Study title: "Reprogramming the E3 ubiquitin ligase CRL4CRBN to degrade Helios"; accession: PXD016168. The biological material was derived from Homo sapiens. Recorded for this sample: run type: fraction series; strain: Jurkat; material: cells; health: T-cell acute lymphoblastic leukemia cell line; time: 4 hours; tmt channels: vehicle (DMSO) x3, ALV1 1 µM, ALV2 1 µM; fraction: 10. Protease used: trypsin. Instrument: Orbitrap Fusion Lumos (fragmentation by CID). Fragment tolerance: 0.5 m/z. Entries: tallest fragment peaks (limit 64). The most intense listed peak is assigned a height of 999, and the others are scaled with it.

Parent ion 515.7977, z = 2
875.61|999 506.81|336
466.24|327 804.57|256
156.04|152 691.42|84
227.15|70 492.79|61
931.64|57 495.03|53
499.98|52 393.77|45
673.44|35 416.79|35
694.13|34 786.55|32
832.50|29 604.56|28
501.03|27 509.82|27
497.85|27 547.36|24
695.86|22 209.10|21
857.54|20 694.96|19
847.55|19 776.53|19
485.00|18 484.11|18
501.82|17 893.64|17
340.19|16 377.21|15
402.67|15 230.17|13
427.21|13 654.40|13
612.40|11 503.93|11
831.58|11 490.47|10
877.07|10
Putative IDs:
1. (+229.16)-FGLGSLAH (0.99)
Elemental formula: C45[13C]4H76N11[15N]O12; Theoretical neutral mass: 1029.5810 Da; Mass error: -0.2 ppm; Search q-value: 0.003; Protein's organism: Homo sapiens; Precursor neutral mass: 1029.581 Da
Annotated peaks: b(7) 875.61; p-H2O²⁺ 506.81; y(5)-H2O 466.24; b(6) 804.57; y(1) 156.04; b(5) 691.42; y(2) 227.15; b(5)-H2O 673.44; b(6)-H2O 786.55; b(4) 604.56; b(3) 547.36; y(2)-H2O 209.10